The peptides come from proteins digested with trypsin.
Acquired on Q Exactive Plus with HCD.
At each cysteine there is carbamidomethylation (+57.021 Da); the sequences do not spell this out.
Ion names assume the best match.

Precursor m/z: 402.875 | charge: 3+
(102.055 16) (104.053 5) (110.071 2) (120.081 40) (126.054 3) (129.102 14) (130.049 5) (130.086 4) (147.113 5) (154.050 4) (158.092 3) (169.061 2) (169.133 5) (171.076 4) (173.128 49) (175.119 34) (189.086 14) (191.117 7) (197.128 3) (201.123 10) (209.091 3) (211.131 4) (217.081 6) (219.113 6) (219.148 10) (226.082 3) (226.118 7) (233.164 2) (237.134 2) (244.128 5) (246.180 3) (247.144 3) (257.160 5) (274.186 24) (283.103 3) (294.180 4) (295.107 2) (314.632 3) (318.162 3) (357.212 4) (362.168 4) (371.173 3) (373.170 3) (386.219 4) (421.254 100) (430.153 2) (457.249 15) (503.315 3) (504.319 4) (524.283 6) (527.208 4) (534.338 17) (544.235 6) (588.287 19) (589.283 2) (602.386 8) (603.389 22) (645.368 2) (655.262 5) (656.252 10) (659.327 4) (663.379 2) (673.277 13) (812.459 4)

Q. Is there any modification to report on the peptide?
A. No, there is none to report.

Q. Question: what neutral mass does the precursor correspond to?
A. 1205.603 Da, where the mass equals 3 times (m/z − 1.00728).

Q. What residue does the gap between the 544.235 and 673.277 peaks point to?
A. Delta = 129.042; match: glutamate (E) (residue mass 129.043).

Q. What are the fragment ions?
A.
175.119: y1
274.186: y2
421.254: y3
211.131: y3²⁺
534.338: y4
663.379: y5
244.128: b2
373.170: b3
544.235: b5
673.277: b6
158.092: y1-NH3
257.160: y2-NH3
645.368: y5-H2O
226.118: b2-H2O
527.208: b5-NH3
655.262: b6-H2O
656.252: b6-NH3
219.148: FV-CO internal
247.144: FV internal
430.153: EGNE internal
102.055: E immonium
120.081: F immonium

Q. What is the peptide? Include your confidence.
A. DKEGNELFVR
Certainty: very strong, 98%

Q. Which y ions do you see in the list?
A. y1, y2, y3, y4 and y5.